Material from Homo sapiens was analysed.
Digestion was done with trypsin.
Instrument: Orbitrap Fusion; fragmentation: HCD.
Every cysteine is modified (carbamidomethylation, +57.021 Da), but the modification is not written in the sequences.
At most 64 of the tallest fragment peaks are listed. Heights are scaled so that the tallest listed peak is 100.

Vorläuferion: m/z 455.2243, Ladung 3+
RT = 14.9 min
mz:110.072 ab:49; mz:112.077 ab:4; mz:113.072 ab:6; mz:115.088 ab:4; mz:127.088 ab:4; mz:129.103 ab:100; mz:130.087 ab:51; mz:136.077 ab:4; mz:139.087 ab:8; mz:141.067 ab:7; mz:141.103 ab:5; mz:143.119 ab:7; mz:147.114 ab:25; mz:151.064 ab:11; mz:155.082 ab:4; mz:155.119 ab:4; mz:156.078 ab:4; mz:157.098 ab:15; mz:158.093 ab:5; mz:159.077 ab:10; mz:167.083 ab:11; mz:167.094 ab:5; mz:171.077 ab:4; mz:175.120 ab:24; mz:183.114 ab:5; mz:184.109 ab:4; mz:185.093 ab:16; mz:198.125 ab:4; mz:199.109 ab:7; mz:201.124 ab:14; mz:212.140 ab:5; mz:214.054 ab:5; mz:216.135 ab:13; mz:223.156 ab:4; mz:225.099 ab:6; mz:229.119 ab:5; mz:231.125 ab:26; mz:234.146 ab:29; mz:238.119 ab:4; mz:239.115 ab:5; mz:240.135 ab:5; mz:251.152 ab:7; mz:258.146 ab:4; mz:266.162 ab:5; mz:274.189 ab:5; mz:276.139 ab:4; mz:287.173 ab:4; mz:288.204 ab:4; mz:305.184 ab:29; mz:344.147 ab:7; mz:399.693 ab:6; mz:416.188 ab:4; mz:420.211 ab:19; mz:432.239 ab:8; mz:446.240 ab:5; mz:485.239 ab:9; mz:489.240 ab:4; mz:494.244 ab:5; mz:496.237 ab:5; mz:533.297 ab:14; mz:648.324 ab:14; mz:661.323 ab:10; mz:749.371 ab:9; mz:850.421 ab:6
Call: TM(+15.99)KHTTDLDASK
Confidence: 0.99
Modified residues: oxidation on M2; Elemental formula: C55H94N16O22S; Calculated mass: 1362.6449 Da; Precursor mass error: +4.5 ppm; Matched intensity: 65%; Protein: Creatine kinase U-type, mitochondrial (CKMT1A, P12532); Residues: 137-148; Species: Homo sapiens; Observed mass: 1362.651 Da
Identified fragments: 147.11 y1 +K; 234.15 y2 +S; 305.18 y3 +A; 420.21 y4 +D; 533.30 y5 +L; 648.32 y6 +D; 749.37 y7 +T; 850.42 y8 +T; 494.24 y9++ +H; 416.19 b7++; 129.10 y1-H2O; 130.09 y1-NH3; 216.14 y2-H2O; 287.17 y3-H2O; 258.15 y5-H2O++; 485.24 y9-H2O++; 185.09 b2-CH4SO; 496.24 b4-H2O; 141.07 internal-AS-H2O; 159.08 internal-AS; 201.12 internal-DL-CO; 229.12 internal-DL; 239.12 internal-HT; 266.16 internal-KH; 276.14 internal-M(+15.99)K; 344.15 internal-DLD; 110.07 immonium H